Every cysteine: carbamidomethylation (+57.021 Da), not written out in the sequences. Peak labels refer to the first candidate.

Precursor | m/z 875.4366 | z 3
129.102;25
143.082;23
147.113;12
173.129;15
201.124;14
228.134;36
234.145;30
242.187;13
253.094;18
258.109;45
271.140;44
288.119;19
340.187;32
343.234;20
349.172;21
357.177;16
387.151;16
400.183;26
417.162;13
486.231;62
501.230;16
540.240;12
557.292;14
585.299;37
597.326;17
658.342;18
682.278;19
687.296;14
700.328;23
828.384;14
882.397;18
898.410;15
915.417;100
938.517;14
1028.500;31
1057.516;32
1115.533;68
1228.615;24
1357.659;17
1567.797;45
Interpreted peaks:
- 129.102: y1-H2O
- 143.082: b1
- 147.113: y1
- 173.129: internal IS-CO
- 201.124: internal IS
- 234.145: y2
- 242.187: internal IK
- 253.094: internal HD
- 258.109: internal QE
- 271.140: b2
- 288.119: internal ETG
- 340.187: internal EPL
- 349.172: y3
- 400.183: b3
- 417.162: internal ETGE
- 486.231: y4
- 501.230: b4
- 540.240: b5-H2O
- 585.299: y5
- 687.296: b6
- 700.328: y6
- 828.384: y7
- 915.417: y8
- 1028.500: y9
- 1057.516: b9
- 1115.533: y10
- 1228.615: y11
- 1357.659: y12
- 1567.797: y14
Peptide: [Carbamyl]-VQETGEIKEPLEISISQDVHDSK
Assignment confidence: near certain
Next best: none
Mods: carbamylation on the N-terminus
Calculated monoisotopic mass: 2623.2977 Da
Precursor error: -3.7 ppm
Share of listed intensity explained: 81%
Protein match: Intermembrane lipid transfer protein VPS13C (VPS13C, Q709C8)
Location: 1385-1407
Organism: Homo sapiens
Measured neutral mass: 2623.288 Da

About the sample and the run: The biological material was derived from Homo sapiens. Recorded for this sample: clinical group: histologically normal; time: adult; material: CD4+ T cells; extract: basic reversed-phase peptide fractionation; method: basic reversed-phase fractionation, LTQ Orbitrap Elite; fraction: 17. Proteins were proteolysed with trypsin. Fragmentation was carried out by HCD.